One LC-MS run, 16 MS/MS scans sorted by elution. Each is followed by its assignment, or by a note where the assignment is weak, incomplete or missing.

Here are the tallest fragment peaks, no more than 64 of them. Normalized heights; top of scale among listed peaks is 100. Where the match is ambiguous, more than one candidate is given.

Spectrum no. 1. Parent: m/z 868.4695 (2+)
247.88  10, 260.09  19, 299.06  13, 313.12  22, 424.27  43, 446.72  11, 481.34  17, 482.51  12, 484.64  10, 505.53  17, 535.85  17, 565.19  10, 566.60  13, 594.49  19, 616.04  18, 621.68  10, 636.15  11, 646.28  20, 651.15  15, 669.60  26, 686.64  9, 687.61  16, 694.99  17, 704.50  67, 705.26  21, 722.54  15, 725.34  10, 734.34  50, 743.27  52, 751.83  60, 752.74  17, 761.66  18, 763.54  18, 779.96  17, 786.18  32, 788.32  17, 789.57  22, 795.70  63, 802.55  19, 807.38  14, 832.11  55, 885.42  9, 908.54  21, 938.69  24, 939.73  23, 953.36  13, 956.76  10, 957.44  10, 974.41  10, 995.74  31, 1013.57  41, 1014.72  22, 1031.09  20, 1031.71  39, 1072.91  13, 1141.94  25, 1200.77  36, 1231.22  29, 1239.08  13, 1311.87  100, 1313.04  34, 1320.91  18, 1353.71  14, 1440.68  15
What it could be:
#1 SAHKGLKGHDAQGTLSK via the M+1 peak - confident
Marked peaks: y5+ = 505.53, y7+ = 704.50, y9+ = 956.76, y10+ = 1013.57, y13+ = 1311.87, b4+ = 424.27, b5+ = 481.34, b6+ = 594.49, b7+ = 722.54, b10+ = 1031.71, b15++ = 751.83, y8-NH3+ = 802.55, b8-H2O+ = 761.66, y10+ 13C = 1014.72, y13+ 13C = 1313.04

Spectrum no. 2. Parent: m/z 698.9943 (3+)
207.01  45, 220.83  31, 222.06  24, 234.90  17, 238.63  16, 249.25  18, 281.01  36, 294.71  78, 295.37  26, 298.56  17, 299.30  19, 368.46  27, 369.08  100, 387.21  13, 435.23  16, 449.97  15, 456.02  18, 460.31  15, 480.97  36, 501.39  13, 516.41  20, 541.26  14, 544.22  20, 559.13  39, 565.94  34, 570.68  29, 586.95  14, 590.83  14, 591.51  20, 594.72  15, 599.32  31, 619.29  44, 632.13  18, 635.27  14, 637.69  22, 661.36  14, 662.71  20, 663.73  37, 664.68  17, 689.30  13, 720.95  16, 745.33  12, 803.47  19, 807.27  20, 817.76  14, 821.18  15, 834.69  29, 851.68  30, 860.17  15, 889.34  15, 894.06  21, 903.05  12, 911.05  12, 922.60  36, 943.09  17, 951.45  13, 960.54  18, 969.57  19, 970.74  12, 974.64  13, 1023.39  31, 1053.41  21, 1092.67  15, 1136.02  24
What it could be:
#1 RSESEGKDAPSEETQSTQK via the M+1 peak - probable
Marked peaks: y15++ = 817.76, y18++ = 969.57, b4+ = 460.31, b5++ = 295.37, b8+ = 889.34, b9++ = 480.97, b12++ = 637.69, b16++ = 860.17, b18++ = 974.64, y7-H2O+ = 803.47, b9+ or y18-H2O++ = 960.54

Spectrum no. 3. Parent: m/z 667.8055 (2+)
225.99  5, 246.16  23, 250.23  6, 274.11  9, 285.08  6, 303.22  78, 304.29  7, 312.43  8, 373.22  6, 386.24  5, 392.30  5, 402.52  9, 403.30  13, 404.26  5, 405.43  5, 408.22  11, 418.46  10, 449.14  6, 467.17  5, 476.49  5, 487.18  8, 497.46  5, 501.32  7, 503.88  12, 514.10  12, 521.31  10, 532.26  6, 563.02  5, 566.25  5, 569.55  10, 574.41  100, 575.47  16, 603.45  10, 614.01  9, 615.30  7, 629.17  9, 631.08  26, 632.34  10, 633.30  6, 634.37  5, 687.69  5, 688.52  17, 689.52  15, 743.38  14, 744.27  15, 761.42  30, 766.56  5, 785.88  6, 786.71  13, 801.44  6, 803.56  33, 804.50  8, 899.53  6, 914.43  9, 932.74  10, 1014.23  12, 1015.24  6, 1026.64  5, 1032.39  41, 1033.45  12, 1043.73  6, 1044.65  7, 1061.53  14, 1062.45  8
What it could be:
#1 C(cam)IEENN(deam)GVDKR - probable
Marked peaks: y2+ = 303.22, y3+ = 418.46, y5+ = 574.41, y7+ = 803.56, y7++ = 402.52, y8+ = 932.74, y9+ = 1061.53, b2+ = 274.11, b3+ = 403.30, b4+ = 532.26, b6+ = 761.42, b9+ = 1032.39, y9-H2O+ = 1043.73, y9-NH3+ = 1044.65, b6-H2O+ = 743.38, b6-NH3+ = 744.27, b7-NH3+ = 801.44, b8-H2O+ = 899.53, a2+ = 246.16, y5+ 13C = 575.47, y7+ 13C = 804.50, b9+ 13C = 1033.45, y9+ 13C = 1062.45

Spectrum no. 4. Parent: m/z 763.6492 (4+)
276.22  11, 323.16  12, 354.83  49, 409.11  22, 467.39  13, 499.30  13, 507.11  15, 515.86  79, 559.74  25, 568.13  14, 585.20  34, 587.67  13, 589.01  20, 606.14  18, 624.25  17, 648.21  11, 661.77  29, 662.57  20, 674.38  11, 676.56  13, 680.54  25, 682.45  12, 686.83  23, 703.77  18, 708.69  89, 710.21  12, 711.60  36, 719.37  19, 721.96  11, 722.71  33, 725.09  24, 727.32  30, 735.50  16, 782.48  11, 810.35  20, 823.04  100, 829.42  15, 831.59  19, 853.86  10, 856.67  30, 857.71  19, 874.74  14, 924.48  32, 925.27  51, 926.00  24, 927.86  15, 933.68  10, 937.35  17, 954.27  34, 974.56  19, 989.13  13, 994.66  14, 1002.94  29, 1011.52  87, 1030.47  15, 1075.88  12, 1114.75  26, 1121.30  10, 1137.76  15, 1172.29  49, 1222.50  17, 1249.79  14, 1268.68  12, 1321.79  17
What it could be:
#1 QISQQPAGPPAQQRPPPQGGPPQPGPGPQR via the M+1 peak - unlikely
#2 QISQQPAGPPAQ(deam)QRPPPQGGPPQPGPGPQR - unlikely
#3 QISQQPAGPPAQQ(deam)RPPPQGGPPQPGPGPQR - unlikely
#4 QISQQPAGPPAQQRPPPQ(deam)GGPPQPGPGPQR - unlikely
Marked peaks under the best match: y7++ = 354.83, y9+ = 933.68, y9++ = 467.39, y10+ = 1030.47, y10++ = 515.86, y16++ = 782.48, y18++ = 924.48, y22++ = 1121.30, y25+++ = 823.04, y28+++ = 937.35, b5+ = 585.20, b6+ = 682.45, b8+ = 810.35, b18++ = 954.27, b23++ = 1172.29, b5-NH3+ = 568.13

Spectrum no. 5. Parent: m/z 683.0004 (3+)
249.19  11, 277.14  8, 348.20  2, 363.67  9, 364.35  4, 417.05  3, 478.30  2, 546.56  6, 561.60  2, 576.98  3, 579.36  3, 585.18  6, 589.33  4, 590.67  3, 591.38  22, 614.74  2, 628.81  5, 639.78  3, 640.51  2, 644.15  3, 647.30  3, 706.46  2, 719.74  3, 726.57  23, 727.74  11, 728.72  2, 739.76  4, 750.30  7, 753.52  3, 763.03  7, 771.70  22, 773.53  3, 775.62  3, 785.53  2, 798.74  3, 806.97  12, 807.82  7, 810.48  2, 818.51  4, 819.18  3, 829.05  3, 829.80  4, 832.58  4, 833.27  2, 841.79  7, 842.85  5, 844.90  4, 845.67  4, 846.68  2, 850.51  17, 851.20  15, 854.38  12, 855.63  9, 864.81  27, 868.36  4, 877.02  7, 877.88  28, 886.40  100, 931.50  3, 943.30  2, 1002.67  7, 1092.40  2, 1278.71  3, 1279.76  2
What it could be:
#1 YLASASTM(ox)DHAR(cit)HGFLPR - probable
Marked peaks: y5+ = 589.33, y6+ = 726.57, y6++ = 363.67, y9++ = 546.56, y13++ = 771.70, y14++ = 806.97, y15++ = 850.51, y16++ = 886.40, y16+++ = 591.38, b2+ = 277.14, b3+ = 348.20, y16-NH3++ = 877.88, a2+ = 249.19, y6+ 13C = 727.74

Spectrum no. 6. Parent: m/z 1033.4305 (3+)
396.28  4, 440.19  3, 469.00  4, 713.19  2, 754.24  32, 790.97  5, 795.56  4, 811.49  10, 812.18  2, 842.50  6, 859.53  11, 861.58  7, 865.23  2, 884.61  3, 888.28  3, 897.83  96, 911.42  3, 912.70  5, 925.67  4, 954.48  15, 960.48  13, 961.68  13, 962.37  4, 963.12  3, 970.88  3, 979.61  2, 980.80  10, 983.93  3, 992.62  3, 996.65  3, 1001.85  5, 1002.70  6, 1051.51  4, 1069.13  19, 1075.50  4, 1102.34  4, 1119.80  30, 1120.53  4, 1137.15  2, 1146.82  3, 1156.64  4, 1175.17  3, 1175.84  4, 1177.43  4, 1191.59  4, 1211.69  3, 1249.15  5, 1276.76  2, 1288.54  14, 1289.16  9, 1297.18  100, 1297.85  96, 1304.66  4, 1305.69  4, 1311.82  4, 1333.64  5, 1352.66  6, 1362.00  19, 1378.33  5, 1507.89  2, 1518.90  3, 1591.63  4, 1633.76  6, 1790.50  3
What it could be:
#1 GTGC(cam)EPEETVMIGDDC(cam)RDDVGGAQN(deam)AGMR - unlikely
#2 GTGC(cam)EPEETVMIGDDC(cam)R(cit)DDVGGAQNAGMR - unlikely
#3 GTGC(cam)EPEETVMIGDDC(cam)RDDVGGAQ(deam)NAGMR - unlikely
Too few site-determining ions to place the modification firmly.
Marked peaks under the best match: y14+ = 1507.89, y14++ = 754.24, y15++ = 812.18, y17++ = 897.83, y24++ = 1297.18, b12+ = 1304.66, b13+ = 1362.00, b23++ = 1211.69, b8-H2O+ = 842.50, b17++ or y18++ = 954.48, y10+ or b9+ = 961.68, b12+ 13C = 1305.69

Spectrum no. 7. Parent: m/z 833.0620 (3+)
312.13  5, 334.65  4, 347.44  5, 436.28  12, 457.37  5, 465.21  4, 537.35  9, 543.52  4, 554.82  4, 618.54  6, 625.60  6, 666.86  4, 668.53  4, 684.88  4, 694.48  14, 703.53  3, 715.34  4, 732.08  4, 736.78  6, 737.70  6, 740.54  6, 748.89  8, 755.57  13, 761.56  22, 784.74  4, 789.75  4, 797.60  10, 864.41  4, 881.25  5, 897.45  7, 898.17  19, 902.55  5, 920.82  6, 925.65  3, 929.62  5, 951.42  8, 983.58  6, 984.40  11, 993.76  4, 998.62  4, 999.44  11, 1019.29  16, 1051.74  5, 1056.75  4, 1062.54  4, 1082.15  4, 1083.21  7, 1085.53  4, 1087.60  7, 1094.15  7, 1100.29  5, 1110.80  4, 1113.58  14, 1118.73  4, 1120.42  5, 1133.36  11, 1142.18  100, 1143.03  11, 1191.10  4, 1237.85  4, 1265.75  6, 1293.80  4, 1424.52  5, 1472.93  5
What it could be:
#1 MAEGPGGGGPRGDGAGGGRAAEEEVVR via the M+1 peak - unlikely
Marked peaks: y8+ = 902.55, y15++ = 736.78, y24++ = 1083.21, b19++ = 797.60, b24++ = 1062.54

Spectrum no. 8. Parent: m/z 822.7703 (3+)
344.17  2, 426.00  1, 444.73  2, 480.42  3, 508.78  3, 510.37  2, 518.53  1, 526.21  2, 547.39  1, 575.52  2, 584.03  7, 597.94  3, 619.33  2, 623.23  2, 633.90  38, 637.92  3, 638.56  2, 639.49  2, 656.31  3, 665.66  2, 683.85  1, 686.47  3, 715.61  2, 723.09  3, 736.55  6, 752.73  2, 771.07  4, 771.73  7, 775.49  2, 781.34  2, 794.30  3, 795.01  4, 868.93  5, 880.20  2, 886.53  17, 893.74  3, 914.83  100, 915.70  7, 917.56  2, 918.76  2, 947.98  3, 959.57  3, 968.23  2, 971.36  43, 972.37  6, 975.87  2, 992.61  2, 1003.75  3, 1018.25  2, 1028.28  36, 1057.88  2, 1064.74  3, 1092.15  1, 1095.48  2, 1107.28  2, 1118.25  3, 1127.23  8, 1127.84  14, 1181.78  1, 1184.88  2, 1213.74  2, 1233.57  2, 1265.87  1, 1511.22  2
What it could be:
#1 VLAQLLGMVC(cam)DVR(cit)PQVHPNYR - possible
#2 VLAQLLGMVC(cam)DVRPQ(deam)VHPNYR - unlikely
Too few site-determining ions to place the modification firmly.
Marked peaks under the best match: y5+ = 686.47, y10++ = 633.90, y14++ = 886.53, y15++ = 914.83, y16++ = 971.36, y17++ = 1028.28, y19++ = 1127.84, b17++ = 959.57

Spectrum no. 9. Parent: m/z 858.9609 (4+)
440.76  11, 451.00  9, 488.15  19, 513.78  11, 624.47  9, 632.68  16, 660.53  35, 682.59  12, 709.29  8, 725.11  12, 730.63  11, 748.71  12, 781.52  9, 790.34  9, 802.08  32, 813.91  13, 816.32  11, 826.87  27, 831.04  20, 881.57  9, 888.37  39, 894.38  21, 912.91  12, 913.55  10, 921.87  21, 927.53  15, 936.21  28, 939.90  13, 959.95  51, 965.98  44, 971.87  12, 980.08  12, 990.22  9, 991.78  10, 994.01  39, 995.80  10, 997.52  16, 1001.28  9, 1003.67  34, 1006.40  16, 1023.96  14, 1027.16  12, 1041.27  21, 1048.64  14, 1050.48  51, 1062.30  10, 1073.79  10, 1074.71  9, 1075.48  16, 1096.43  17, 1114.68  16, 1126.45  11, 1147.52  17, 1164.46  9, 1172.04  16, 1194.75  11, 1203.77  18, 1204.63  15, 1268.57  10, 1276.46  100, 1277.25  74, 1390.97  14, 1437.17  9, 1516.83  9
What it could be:
#1 IPTLLNTQPLLELDYTATDRHPQ(deam)ALEAAQAK - possible
#2 IPTLLNTQPLLELDYTATDR(cit)HPQALEAAQAK - unlikely
#3 IPTLLNTQPLLELDYTATDRHPQALEAAQ(deam)AK - unlikely
#4 IPTLLNTQPLLELDYTATDRHPQALEAAQAK via the M+1 peak - unlikely
Marked peaks under the best match: y5+ = 488.15, y7+ = 730.63, y11+ = 1164.46, y18++ = 994.01, y19++ = 1050.48, y21++ = 1172.04, y23++ = 1276.46, y24+++ = 894.38, y26+++ = 965.98, y27+++ = 1003.67, b8+ = 881.57, b21++ = 1203.77, b27+++ = 1006.40, b30+++ = 1096.43, y11-NH3+ = 1147.52, b21-H2O++ = 1194.75, y21+++ or b14++ = 781.52, b16++ or y9-NH3+ = 913.55

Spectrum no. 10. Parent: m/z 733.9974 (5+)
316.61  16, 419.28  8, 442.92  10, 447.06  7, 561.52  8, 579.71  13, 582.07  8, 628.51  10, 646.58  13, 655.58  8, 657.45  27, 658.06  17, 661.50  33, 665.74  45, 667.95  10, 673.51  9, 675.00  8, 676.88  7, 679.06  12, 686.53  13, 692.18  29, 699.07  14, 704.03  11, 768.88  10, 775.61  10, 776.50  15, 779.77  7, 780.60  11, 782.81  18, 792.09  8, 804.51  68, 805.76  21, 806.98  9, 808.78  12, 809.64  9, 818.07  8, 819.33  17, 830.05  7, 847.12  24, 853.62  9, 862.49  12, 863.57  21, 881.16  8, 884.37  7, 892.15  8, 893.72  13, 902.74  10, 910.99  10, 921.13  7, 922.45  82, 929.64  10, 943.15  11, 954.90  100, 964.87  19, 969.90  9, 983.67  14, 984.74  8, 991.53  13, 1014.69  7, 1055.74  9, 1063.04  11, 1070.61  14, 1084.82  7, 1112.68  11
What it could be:
#1 LIQHAQIPPEDSEIITNMAHLGVPIVTDSTLRR via the M+1 peak - possible
#2 LIQHAQIPPEDSEIITN(deam)MAHLGVPIVTDSTLRR - unlikely
The extra dalton could be deamidation or an isotope peak.
Marked peaks under the best match: y15++ = 818.07, y18+++ = 661.50, y21+++ = 779.77, y25+++ = 922.45, y26+++ = 954.90, b7+ = 804.51, b12++ = 665.74, b16++ = 893.72

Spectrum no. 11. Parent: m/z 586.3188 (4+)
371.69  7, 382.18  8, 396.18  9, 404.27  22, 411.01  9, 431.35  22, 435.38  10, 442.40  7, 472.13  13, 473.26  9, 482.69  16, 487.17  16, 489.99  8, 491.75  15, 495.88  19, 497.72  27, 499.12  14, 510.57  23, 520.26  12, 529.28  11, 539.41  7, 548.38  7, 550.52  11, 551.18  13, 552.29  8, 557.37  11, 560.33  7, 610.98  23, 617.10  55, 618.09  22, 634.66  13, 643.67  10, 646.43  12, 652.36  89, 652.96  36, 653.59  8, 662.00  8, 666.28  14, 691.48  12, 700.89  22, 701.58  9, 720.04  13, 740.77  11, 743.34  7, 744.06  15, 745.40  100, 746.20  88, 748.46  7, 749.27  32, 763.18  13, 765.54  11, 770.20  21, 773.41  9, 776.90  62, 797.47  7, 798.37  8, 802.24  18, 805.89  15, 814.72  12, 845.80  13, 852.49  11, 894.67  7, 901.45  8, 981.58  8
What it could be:
#1 IKPVVDSLWALEEVKEAMQ(deam)R - probable
#2 IKPVVDSLWALEEVKEAMQR via the M+1 peak - unlikely
The extra dalton could be deamidation or an isotope peak.
Marked peaks under the best match: y3+ = 435.38, y6+ = 763.18, y10++ = 617.10, y11++ = 652.96, b6+ = 652.36, b8+ = 852.49, y15-H2O++ = 894.67, y6-H2O+ or y12++ = 745.40

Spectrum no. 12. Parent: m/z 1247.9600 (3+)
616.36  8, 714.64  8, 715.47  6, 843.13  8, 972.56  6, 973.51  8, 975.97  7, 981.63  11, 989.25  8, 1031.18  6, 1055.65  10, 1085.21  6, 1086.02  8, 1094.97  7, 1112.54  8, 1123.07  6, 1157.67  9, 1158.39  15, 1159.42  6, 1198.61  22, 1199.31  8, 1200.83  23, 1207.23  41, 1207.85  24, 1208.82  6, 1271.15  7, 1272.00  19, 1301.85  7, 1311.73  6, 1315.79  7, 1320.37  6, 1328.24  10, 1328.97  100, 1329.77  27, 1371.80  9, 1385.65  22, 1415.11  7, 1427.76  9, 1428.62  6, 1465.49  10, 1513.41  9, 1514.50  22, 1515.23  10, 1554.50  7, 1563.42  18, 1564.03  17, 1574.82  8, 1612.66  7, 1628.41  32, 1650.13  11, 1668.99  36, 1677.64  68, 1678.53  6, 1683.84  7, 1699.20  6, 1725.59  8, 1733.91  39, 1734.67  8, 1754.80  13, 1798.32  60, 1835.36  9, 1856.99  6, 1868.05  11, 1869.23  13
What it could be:
#1 EANELQQWINEKEAALTSEEVGADLEQVEVLQK via the M+1 peak - unlikely
#2 EANELQQWIN(deam)EKEAALTSEEVGADLEQVEVLQK - unlikely
The extra dalton could be deamidation or an isotope peak.
Marked peaks under the best match: y5+ = 616.36, y8+ = 972.56, y10+ = 1200.83, y11+ = 1272.00, y13+ = 1427.76, y13++ = 714.64, y25++ = 1371.80, b9+ = 1112.54, b14+ = 1683.84, b15+ = 1754.80, b16+ = 1868.05, b20++ = 1157.67, b21++ = 1207.23, b23++ = 1271.15, b25++ = 1385.65, b28++ = 1563.42, b30++ = 1677.64, b31++ = 1733.91, b32++ = 1798.32, y12-NH3+ = 1311.73, y17-NH3+ = 1856.99, b8-H2O+ = 981.63, b28-H2O++ = 1554.50, y12+ or b24++ = 1328.97, y13+ 13C = 1428.62, b16+ 13C = 1869.23

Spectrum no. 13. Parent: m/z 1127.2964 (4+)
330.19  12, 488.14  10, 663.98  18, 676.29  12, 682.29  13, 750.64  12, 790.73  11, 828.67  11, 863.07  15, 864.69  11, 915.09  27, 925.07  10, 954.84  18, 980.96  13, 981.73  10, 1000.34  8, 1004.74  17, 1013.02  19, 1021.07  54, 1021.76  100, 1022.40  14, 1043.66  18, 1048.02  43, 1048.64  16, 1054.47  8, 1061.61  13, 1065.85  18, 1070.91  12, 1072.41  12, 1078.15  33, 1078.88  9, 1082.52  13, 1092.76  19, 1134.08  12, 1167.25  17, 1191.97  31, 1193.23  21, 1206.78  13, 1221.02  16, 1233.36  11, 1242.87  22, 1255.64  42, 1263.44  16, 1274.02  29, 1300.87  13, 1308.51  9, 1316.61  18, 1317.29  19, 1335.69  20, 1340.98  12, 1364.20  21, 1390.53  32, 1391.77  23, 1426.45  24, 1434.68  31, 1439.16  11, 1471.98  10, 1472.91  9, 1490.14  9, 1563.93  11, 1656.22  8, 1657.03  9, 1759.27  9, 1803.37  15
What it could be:
#1 GFDPSSPVLHELTFQAM(ox)SYDLLPIENDVYKYETSGIGEAR via the M+1 peak - possible
#2 GFDPSSPVLHELTFQAM(ox)SYDLLPIEN(deam)DVYKYETSGIGEAR - unlikely
#3 GFDPSSPVLHELTFQ(deam)AM(ox)SYDLLPIENDVYKYETSGIGEAR - unlikely
Marked peaks under the best match: y10+ = 1082.52, y18++ = 1021.07, y20++ = 1134.08, y21++ = 1191.97, y23++ = 1316.61, y24++ = 1390.53, y26++ = 1490.14, y31++ = 1803.37, y38+++ = 1434.68, b15++ = 828.67, b18++ = 980.96, b22++ = 1233.36

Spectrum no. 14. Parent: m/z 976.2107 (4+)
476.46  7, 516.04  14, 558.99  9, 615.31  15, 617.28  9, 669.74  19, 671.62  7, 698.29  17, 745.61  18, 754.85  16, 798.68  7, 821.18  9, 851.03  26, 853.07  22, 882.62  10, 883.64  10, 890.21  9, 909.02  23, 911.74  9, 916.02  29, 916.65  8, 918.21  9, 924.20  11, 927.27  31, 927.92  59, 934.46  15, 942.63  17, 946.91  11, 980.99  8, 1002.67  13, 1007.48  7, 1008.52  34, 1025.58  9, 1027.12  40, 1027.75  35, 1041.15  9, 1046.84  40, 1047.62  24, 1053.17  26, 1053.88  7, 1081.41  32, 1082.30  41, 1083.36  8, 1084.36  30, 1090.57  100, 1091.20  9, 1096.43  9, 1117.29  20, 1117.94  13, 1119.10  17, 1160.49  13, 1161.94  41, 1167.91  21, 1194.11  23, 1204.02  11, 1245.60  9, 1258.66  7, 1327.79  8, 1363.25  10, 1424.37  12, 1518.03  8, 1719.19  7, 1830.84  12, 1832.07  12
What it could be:
#1 EC(cam)EDVMDWINDKEAIVTSEELGQDLEHVEVLQ(deam)K - possible
#2 EC(cam)EDVMDWINDKEAIVTSEELGQDLEHVEVLQK via the M+1 peak - unlikely
#3 EC(cam)EDVMDWINDKEAIVTSEELGQ(deam)DLEHVEVLQK - unlikely
#4 EC(cam)EDVMDWIN(deam)DKEAIVTSEELGQDLEHVEVLQK - unlikely
Marked peaks under the best match: y5+ = 617.28, y13++ = 754.85, y16++ = 927.92, y18++ = 1027.12, y19++ = 1084.36, y24+++ = 909.02, y26+++ = 1008.52, y27+++ = 1046.84, y28+++ = 1090.57, y30+++ = 1161.94, y32+++ = 1258.66, b4-H2O+ = 516.04, b5-H2O+ = 615.31, b9-H2O+ = 1160.49, b15-H2O+ = 1830.84, y12++ or y6-H2O+ = 698.29

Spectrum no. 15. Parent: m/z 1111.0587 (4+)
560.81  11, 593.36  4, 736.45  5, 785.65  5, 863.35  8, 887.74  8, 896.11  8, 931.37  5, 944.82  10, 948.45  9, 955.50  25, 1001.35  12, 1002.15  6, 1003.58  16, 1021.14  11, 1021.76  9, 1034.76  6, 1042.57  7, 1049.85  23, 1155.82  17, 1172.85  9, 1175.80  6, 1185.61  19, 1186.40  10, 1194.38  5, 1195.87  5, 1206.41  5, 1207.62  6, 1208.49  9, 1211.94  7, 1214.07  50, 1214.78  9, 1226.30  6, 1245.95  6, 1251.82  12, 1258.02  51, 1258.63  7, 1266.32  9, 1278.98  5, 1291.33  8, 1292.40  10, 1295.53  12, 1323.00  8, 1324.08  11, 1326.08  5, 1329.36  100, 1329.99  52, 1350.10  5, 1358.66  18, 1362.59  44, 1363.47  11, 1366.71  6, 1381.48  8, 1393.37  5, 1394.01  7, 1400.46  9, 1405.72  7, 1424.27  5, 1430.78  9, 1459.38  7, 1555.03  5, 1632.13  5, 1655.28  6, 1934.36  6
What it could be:
#1 LNQTTLMSSRPGLYYGQC(cam)SEIC(cam)GSNHSFMPIVLELVPLK via the M+1 peak - possible
#2 LNQTTLMSSRPGLYYGQ(deam)C(cam)SEIC(cam)GSNHSFMPIVLELVPLK - unlikely
#3 LNQTTLMSSRPGLYYGQC(cam)SEIC(cam)GSN(deam)HSFMPIVLELVPLK - unlikely
Marked peaks under the best match: y10++ = 560.81, y11+ = 1251.82, y18++ = 1021.14, y21++ = 1185.61, y23++ = 1329.99, y24++ = 1358.66, y30+++ = 1155.82, y32+++ = 1214.07, y36+++ = 1362.59, b15++ = 863.35, y25-H2O++ = 1430.78, a9+ = 948.45, a12+ = 1258.63

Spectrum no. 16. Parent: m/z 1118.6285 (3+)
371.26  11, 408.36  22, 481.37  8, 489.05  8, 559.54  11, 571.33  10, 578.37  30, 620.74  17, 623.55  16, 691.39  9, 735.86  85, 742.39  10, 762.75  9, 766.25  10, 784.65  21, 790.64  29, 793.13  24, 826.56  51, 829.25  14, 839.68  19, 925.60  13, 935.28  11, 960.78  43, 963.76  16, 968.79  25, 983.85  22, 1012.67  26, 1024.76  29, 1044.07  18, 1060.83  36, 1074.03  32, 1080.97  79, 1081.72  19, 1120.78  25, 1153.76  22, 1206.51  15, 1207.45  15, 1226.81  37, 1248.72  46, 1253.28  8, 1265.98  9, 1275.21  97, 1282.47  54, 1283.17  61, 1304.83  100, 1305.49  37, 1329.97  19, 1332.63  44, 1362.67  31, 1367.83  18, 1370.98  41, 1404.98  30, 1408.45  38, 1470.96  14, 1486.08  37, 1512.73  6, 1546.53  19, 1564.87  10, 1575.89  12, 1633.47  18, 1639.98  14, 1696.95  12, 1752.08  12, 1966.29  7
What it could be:
#1 LPPNVVAVPDVVQ(deam)AAADADILIFVVPHQFIGK - likely
#2 LPPNVVAVPDVVQAAADADILIFVVPHQFIGK via the M+1 peak - unlikely
The extra dalton could be deamidation or an isotope peak.
Marked peaks under the best match: y7+ = 826.56, y8+ = 925.60, y9+ = 1024.76, y15+ = 1696.95, y24++ = 1283.17, y25++ = 1332.63, y26++ = 1367.83, b6+ = 620.74, b7+ = 691.39, b8+ = 790.64, b13+ = 1329.97, b30++ = 1575.89, y10-H2O+ = 1153.76, y18-H2O++ = 968.79, b17-H2O+ = 1639.98, b24-H2O++ = 1206.51

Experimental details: The sample was sourced from Bos taurus. Conditions of this sample: material: brain cortex; health: healthy; treatment: adult (7-12 years). Protease for the digest: trypsin. Mass spectrometer: LTQ Orbitrap. Fragmentation method: CID. MS2 resolution: low (0.5 m/z tolerance).